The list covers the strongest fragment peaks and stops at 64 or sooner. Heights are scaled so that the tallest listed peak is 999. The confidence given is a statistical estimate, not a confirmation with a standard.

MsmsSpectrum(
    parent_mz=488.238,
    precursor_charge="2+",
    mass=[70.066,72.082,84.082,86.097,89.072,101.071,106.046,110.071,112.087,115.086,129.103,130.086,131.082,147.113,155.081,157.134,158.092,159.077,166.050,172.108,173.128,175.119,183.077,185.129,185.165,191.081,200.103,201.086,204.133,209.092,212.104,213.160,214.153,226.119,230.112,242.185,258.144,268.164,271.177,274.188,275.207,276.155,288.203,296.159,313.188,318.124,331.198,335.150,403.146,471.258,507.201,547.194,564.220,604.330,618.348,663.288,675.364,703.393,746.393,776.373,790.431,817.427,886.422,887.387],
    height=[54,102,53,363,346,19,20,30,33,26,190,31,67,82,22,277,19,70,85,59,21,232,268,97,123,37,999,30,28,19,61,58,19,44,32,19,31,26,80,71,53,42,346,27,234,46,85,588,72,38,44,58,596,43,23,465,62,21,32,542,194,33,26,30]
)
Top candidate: AQLVGGDC[+57.0215]R, probability 0.99
Modified residues: carbamidomethylation on C8; Elemental formula: C38H66N14O14S; Share of listed intensity explained: 62%; Species: Streptomyces rimosus; Stretches of unproven order: A1-Q2, G6-D7
Labelled peaks:
- 72.08: imm(V)
- 86.10: imm(L/I)
- 101.07: imm(Q)
- 112.09: imm(R-NH3)
- 158.09: y(1)-NH3
- 172.11: a(2)
- 175.12: y(1)
- 183.08: b(2)-NH3
- 185.17: int. LV-CO
- 200.10: b(2)
- 213.16: int. LV
- 296.16: b(3)-NH3
- 313.19: b(3)
- 318.12: y(2)-NH3
- 335.15: y(2)
- 507.20: y(4)
- 547.19: y(5)-NH3
- 564.22: y(5)
- 663.29: y(6)
- 776.37: y(7)
- 886.42: y(8)-H2O

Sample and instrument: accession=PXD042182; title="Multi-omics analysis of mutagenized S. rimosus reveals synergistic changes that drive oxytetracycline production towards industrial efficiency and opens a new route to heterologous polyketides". The origin of the sample is Streptomyces rimosus subsp. rimosus. Recorded for this sample: material: cells. Proteolytic enzyme: trypsin. The instrument was Q Exactive HF. Fragment m/z values are singly charged equivalents where a charge could be assigned, and as recorded otherwise.